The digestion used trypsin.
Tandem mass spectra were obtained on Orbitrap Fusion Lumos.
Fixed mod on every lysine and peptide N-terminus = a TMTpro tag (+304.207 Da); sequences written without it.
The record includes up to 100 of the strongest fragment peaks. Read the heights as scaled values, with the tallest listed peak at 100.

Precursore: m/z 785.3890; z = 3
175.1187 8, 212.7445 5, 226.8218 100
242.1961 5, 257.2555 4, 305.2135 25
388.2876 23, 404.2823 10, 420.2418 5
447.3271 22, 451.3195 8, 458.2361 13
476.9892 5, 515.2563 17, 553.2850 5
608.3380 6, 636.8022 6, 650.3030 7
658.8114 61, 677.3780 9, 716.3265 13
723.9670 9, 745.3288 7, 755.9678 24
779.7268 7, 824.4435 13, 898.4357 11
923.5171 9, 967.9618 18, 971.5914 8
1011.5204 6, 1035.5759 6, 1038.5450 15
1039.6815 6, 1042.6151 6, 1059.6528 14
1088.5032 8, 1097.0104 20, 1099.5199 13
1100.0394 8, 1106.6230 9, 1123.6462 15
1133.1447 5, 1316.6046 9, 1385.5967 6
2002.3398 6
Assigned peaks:
- 175.1187: y(1) +R
- 458.2361: y(8)^2
- 515.2563: y(9)^2 +N
- 1316.6046: y(12) +GTE
- 658.8114: y(12)^2
- 716.3265: y(13)^2 +D
- 967.9618: y(18)^2
- 420.2418: b(1) +D
- 677.3780: b(4) +LSG
- 824.4435: b(5) +F
- 923.5171: b(6) +V
- 1038.5450: b(7) +D
- 898.4357: y(8)-NH3
- 650.3030: y(12)-NH3^2
- 305.2135: intact tag
Best hit: DLSGFVDGTENPAGEETRR
Confidence: high
Next best: none found
Modified residues: only the fixed ones
Chemical formula: C92[13C]7H157N27[15N]2O37
Calculated mass: 2353.1471 Da
Precursor mass error: -0.8 ppm
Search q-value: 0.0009
Neutral mass: 2353.145 Da
Residues whose order the peaks leave open: L2-G4, G8-E10, P12-R18